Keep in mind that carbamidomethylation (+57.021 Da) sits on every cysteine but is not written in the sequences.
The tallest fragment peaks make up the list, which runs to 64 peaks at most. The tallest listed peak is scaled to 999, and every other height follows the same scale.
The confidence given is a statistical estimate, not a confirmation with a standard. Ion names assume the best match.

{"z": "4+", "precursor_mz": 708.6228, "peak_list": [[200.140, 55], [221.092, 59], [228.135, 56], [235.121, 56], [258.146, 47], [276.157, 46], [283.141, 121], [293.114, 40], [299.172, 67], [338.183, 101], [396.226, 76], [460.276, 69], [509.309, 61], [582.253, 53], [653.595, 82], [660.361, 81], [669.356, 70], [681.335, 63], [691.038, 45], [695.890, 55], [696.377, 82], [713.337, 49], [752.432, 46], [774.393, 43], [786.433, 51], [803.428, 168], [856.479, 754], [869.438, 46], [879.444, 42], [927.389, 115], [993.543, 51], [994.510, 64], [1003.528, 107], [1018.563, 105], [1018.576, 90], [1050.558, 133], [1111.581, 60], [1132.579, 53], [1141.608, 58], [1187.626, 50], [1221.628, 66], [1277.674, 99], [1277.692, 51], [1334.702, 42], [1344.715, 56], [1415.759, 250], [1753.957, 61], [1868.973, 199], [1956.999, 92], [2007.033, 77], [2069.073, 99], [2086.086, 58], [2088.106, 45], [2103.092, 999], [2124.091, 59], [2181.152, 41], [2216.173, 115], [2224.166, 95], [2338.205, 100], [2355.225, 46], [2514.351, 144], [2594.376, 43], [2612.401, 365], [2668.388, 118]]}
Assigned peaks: y_2 +EK = 276.157; y_4 +AL = 460.276; y_6 +AE = 660.361; y_8 +PV = 856.479; y_9 +H = 993.543; y_10 +G = 1050.558; y_12 +NL = 1277.692; y_13(2+) +I = 695.890; y_14(2+) +L = 752.432; y_16 +SY = 1753.957; y_17 +D = 1868.973; y_18(2+) +H = 1003.528; y_18(3+) = 669.356; y_19 +P = 2103.092; y_20 +L = 2216.173; y_23 +GQI = 2514.351; y_25 +GP = 2668.388; y_25(2+) = 1334.702; b_2 +YG = 221.092; y_2-H2O = 258.146; y_18-H2O(2+) = 994.510; y_19-NH3 = 2086.086; y_24-NH3 = 2594.376; int. IN-CO = 200.140; int. IN = 228.135; int. PH = 235.121; int. PGQ = 283.141; int. GQI = 299.172; int. PGQI = 396.226; int. PGQIL = 509.309
Candidate sequences: {"YGPGQILPHDSYLINLGHPVAEALEK": "high"}
Modified residues: none; Elemental formula: C130H199N33O38; Explained intensity: 58%; Protein match: Probable endonuclease 4 (nfo, A0ABD0BSI3); Protein positions: 61-86; Precursor neutral mass: 2830.462 Da; Order taken from the database: G4-I6, S11-Y12, N15-L16, P19-V20, A21-E22, A23-L24, E25-K26

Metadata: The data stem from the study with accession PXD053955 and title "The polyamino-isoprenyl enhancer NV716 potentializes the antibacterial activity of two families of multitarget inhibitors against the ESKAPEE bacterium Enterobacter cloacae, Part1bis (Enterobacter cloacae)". Origin (species): Enterobacter cloacae. Sample details: strain: ATCC 23355; material: cell lysate; extract: streptavidin enrichment of click-labelled proteins. Proteins were subjected to digestion with trypsin. MS used: Q Exactive Plus. Processing: isotope clusters collapsed and converted to charge 1; other peaks left as measured.